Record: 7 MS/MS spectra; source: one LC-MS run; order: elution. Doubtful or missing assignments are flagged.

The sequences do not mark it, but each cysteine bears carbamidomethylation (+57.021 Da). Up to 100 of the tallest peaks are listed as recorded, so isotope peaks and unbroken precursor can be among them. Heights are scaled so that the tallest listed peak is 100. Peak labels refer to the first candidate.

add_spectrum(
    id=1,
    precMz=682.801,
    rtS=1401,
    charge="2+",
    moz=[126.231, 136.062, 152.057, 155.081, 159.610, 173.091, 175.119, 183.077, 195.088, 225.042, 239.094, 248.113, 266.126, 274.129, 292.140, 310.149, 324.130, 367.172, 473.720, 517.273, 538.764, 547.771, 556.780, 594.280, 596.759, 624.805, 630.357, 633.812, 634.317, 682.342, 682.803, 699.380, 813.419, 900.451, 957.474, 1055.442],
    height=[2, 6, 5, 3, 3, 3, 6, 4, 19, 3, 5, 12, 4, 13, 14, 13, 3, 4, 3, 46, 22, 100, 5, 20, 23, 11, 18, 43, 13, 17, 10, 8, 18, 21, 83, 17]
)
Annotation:
b2-H2O 155.081
b2 173.091
y1 175.119
int(HG) 195.088
b3-H2O 292.140
b3 310.149
b4 367.172
y5 517.273
y11-H3PO4 2+ 547.771
y11 2+ 596.759
y6 630.357
p-H3PO4 2+ 633.812
p-H3PO4 2+ M+1 634.317
p 2+ 682.803
y7-H3PO4 699.380
y8-H3PO4 813.419
y9-H3PO4 900.451
y10-H3PO4 957.474
y10 1055.442
Top hit: ATHGSNS[Phospho]LPSSAR
Estimated probability: 0.98
From protein: Disks large homolog 5 (DLG5, Q8TDM6)

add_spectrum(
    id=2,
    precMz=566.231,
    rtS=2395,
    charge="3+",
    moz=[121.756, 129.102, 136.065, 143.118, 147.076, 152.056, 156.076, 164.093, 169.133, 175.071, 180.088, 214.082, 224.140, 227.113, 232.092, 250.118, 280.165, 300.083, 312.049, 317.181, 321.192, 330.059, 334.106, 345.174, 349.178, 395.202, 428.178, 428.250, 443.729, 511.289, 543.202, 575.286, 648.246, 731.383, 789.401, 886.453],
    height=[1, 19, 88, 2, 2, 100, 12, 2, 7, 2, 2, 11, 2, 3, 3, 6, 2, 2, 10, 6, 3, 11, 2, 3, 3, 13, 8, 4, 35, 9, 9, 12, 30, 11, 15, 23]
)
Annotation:
y3 349.178
b4 428.250
b5-CH4SO 511.289
b5 575.286
y6-H3PO4 648.246
Top hit: KLADM[Oxidation]YGGVDS[Phospho]DKDS
Estimated probability: 0.60
Competing matches: KLADM[Oxidation]YGGVDSDKDS[Phospho] 0.25; KLADM[Oxidation]Y[Phospho]GGVDSDKDS 0.05
The doubt is over which residue is modified.
From protein: Cadherin-6 (CDH6, P55285)

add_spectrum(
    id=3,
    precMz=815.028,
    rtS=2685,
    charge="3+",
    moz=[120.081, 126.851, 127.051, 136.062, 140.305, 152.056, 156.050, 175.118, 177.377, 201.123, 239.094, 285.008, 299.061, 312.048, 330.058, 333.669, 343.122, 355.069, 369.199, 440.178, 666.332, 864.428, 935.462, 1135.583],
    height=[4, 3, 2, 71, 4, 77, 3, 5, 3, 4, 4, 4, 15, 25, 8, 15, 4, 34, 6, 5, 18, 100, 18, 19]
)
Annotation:
y1 175.118
int(LS) 201.123
y6 2+ 333.669
b4-H3PO4 343.122
y3 369.199
b5-H3PO4 440.178
y6 666.332
y8 864.428
y9 935.462
y11 1135.583
Top hit: SADS[Phospho]PPGCSGQALSLAPTPAEHGR
Estimated probability: 0.75
Competing matches: S[Phospho]ADSPPGCSGQALSLAPTPAEHGR 0.10; other 0.15
The doubt is over which residue is modified.
From protein: Sine oculis-binding protein homolog (SOBP, A7XYQ1)

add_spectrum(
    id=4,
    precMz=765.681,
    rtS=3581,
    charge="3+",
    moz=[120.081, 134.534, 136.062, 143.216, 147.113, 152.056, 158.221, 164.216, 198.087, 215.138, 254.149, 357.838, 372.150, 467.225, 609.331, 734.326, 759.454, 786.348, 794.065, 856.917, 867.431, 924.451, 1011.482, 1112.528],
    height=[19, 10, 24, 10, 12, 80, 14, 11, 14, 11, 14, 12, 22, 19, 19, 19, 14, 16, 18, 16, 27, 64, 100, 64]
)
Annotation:
imm. F 120.081
int(LT) 215.138
b4-H3PO4 372.150
y5 609.331
y17 2+ 856.917
y8 867.431
y9 924.451
y10 1011.482
y11 1112.528
Top hit: S[Phospho]SSQIPEGFGLTSGGSNYSLAR
Estimated probability: 0.30
Competing matches: SSS[Phospho]QIPEGFGLTSGGSNYSLAR 0.30; SS[Phospho]SQIPEGFGLTSGGSNYSLAR 0.30
The doubt is over which residue is modified.
From protein: WD repeat-containing protein 7 (WDR7, Q9Y4E6)

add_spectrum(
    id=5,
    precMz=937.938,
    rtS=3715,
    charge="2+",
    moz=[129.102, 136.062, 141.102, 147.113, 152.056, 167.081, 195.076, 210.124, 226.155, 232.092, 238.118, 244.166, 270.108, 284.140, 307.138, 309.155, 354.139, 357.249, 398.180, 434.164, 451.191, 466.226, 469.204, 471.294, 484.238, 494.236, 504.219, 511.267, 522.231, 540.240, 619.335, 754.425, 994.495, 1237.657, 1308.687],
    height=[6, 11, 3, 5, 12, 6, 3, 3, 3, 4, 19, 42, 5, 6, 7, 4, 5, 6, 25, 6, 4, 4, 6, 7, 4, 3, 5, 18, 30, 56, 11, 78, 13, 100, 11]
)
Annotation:
y1-H2O 129.102
y1 147.113
y2-H2O 226.155
b3 232.092
y2 244.166
int(PGD) 270.108
int(PW) 284.140
y3 357.249
int(PWN) 398.180
b6-H3PO4 469.204
y4 471.294
int(PGDTL) 484.238
int(LPWN) 511.267
b7-H3PO4 540.240
y11 2+ 619.335
y6 754.425
y11 1237.657
y12 1308.687
Top hit: SGSAS[Phospho]PAPGDTLPWNLPK
Estimated probability: 0.90
From protein: Isoform 6 of Dystonin (DST, Q03001-11)

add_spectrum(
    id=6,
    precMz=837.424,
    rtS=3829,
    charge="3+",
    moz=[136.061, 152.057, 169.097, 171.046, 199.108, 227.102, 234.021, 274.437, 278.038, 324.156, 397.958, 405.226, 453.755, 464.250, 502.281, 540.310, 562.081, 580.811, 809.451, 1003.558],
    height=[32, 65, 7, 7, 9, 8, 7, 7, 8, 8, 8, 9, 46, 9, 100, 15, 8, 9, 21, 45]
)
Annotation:
int(PA) 169.097
int(TP) 199.108
int(PE) 227.102
int(PEP) 324.156
y8 2+ 405.226
y9 2+ 453.755
int(PPPAT) 464.250
y10 2+ 502.281
y5 540.310
y8 809.451
y10 1003.558
Top hit: T[Phospho]VSFSAIEVVPAPEPPPATPPQAK
Estimated probability: 0.25
Competing matches: TVSFS[Phospho]AIEVVPAPEPPPATPPQAK 0.20; TVS[Phospho]FSAIEVVPAPEPPPATPPQAK 0.15; other 0.40
The doubt is over which residue is modified.

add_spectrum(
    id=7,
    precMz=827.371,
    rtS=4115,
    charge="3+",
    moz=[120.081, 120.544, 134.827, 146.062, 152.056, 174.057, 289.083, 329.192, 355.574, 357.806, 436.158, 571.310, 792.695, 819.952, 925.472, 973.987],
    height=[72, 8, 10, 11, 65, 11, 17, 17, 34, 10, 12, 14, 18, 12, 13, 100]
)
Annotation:
imm. F 120.081
a1 146.062
b1 174.057
b2 289.083
y3 329.192
b3 436.158
y5 571.310
y18-H3PO4 2+ 925.472
y19-H3PO4 2+ 973.987
Top hit: [Acetyl]-MDFPTISRS[Phospho]PSGPPAMDLEGPR
Estimated probability: 0.55
Competing matches: [Acetyl]-MDFPTISRSPS[Phospho]GPPAMDLEGPR 0.15; [Acetyl]-MDFPTIS[Phospho]RSPSGPPAMDLEGPR 0.15; [Acetyl]-MDFPT[Phospho]ISRSPSGPPAMDLEGPR 0.10
The doubt is over which residue is modified.
From protein: Amyloid-beta A4 precursor protein-binding family A member 3 (APBA3, O96018)

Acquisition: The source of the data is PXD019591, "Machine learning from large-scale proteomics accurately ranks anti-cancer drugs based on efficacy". Organism of origin: Homo sapiens. Experimental condition: material: cancer cell line. Proteins were proteolysed with trypsin. The spectra were recorded on Q Exactive Plus.